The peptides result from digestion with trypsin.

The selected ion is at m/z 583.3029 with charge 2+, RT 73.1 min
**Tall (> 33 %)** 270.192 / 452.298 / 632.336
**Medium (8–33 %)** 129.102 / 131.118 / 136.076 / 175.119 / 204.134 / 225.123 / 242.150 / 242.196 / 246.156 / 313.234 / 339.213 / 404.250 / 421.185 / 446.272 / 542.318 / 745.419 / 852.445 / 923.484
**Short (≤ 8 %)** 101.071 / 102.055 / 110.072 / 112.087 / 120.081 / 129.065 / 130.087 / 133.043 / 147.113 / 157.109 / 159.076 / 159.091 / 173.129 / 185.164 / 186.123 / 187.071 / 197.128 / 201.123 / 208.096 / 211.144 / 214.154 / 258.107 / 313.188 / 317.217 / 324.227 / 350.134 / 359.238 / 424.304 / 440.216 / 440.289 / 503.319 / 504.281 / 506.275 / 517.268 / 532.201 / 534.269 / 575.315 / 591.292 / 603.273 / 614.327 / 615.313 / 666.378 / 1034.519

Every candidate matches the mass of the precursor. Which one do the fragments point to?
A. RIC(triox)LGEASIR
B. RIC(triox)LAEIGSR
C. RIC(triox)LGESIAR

C
Matched b and y ions stand at 9 for A, 6 for B and 11 for C.

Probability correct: 90%
Assigned peaks: 102.055 imm(E), 112.087 imm(R-NH3), 157.109 y1-H2O+, 159.076 GE-CO internal, 173.129 SI-CO internal, 175.119 y1+, 187.071 GE internal, 201.123 SI internal, 242.196 a2+, 246.156 y2+, 270.192 b2+, 359.238 y3+, 421.185 b3+, 446.272 y4+, 506.275 a4+, 534.269 b4+, 575.315 y5+, 591.292 b5+, 614.327 y6-H2O+, 615.313 y6-NH3+, 632.336 y6+, 745.419 y7+